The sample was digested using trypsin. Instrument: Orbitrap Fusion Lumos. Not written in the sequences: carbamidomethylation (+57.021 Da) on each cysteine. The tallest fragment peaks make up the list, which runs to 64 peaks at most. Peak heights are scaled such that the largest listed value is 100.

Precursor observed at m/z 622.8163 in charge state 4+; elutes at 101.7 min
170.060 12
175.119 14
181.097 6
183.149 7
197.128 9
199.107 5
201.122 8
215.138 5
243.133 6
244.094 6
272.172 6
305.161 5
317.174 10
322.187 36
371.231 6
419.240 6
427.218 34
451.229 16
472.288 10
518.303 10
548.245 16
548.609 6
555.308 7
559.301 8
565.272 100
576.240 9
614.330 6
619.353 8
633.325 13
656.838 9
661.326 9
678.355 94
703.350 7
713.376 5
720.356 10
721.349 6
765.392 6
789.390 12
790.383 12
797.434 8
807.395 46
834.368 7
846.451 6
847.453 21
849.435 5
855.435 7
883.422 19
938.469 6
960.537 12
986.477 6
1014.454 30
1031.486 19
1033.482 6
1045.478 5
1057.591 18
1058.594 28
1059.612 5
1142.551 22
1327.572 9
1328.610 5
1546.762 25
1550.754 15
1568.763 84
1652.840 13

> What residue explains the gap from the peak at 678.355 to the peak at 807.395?
A residue mass of 129.043, that of glutamate (E), matches the observed gap of 129.040.

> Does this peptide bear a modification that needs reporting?
The answer is no.

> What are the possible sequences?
{"KIEFDSYMKPTLDLELNEFR": "firm"}

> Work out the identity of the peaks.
{"y1": 175.119, "internal PT-H2O": 181.097, "internal TL-H2O": 197.128, "internal PT": 199.107, "internal TL": 215.138, "internal IE": 243.133, "internal NE": 244.094, "y2-NH3": 305.161, "y2": 322.187, "b3": 371.231, "internal PTLD": 427.218, "y3": 451.229, "y4-NH3": 548.245, "y4": 565.272, "b5": 633.325, "y5-NH3": 661.326, "y5": 678.355, "b6": 720.356, "y6-H2O": 789.390, "y6": 807.395, "b7": 883.422, "b8": 1014.454, "b9": 1142.551, "b13-H2O": 1550.754, "b13": 1568.763}

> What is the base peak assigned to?
The m/z 565.272 peak is y4, meaning the last 4 residues (NEFR), charge 1+.

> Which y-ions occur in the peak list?
y1, y2, y3, y4, y5 and y6.

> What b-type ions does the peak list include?
b3, b5, b6, b7, b8, b9 and b13.